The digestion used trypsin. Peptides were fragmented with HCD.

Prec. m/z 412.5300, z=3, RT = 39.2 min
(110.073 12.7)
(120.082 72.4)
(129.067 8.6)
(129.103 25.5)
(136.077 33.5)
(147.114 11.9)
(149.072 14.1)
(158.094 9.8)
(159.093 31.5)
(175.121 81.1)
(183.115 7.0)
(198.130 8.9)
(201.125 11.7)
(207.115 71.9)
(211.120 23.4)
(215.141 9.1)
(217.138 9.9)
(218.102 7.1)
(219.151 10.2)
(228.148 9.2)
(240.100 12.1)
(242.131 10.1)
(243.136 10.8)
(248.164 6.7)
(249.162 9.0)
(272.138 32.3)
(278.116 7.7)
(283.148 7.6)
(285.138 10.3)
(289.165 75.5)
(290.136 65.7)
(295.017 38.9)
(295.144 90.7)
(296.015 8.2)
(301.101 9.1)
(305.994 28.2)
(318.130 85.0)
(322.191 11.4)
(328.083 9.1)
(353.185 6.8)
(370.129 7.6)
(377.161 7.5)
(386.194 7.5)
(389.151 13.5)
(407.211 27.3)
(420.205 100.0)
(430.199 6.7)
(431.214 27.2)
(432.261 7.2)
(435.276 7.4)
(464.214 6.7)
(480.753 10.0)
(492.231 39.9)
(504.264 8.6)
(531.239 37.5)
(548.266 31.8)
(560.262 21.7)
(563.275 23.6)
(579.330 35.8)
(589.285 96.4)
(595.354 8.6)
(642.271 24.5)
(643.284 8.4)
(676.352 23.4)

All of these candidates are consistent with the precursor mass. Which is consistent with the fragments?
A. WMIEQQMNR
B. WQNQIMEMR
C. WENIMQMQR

Answer: A

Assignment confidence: 99%
Peak labels:
175.12: y1+
289.17: y2+
420.21: y3+
548.27: y4+
318.13: b2+
431.21: b3+
560.26: b4+
158.09: y1-NH3+
272.14: y2-NH3+
531.24: y4-NH3+
290.14: a2+
159.09: W immonium